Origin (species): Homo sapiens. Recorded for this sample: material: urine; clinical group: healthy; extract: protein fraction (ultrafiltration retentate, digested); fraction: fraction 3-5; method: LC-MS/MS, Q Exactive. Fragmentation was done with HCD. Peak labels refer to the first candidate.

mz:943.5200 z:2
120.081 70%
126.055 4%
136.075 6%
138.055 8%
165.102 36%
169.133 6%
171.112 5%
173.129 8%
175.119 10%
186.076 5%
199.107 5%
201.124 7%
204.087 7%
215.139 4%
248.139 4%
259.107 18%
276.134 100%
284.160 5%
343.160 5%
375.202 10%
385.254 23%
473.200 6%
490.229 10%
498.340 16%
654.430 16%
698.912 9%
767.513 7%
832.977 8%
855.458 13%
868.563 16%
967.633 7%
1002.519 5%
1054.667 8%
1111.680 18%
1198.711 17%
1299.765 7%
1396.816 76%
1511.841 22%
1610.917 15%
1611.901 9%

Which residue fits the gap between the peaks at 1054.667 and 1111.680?
The step is 57.013; glycine (G) has residue mass 57.021 and matches it.

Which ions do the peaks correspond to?
| m/z | ion |
|---|---|
| 120.081 | imm. F |
| 171.112 | int LG |
| 173.129 | int VT-CO |
| 175.119 | y1 |
| 199.107 | int PT |
| 201.124 | int VT |
| 215.139 | int TL |
| 248.139 | a2 |
| 259.107 | b2-NH3 |
| 276.134 | b2 |
| 343.160 | int QVD |
| 375.202 | b3 |
| 385.254 | y3 |
| 473.200 | b4-NH3 |
| 490.229 | b4 |
| 498.340 | y4 |
| 654.430 | y6 |
| 698.912 | y14 2+ |
| 767.513 | y7 |
| 868.563 | y8 |
| 967.633 | y9 |
| 1054.667 | y10 |
| 1111.680 | y11 |
| 1198.711 | y12 |
| 1299.765 | y13 |
| 1396.816 | y14 |
| 1511.841 | y15 |
| 1610.917 | y16 |

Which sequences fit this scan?
FQVDPTSGSVTLGVLPLR, firm

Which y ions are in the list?
y1, y3, y4, y6, y7, y8, y9, y10, y11, y12, y13, y14, y15 and y16.

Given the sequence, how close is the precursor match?
Error -2.9 ppm vs. calculated m/z 943.5227.

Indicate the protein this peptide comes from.
Cadherin-16 (CDH16, O75309), residues 391 to 408.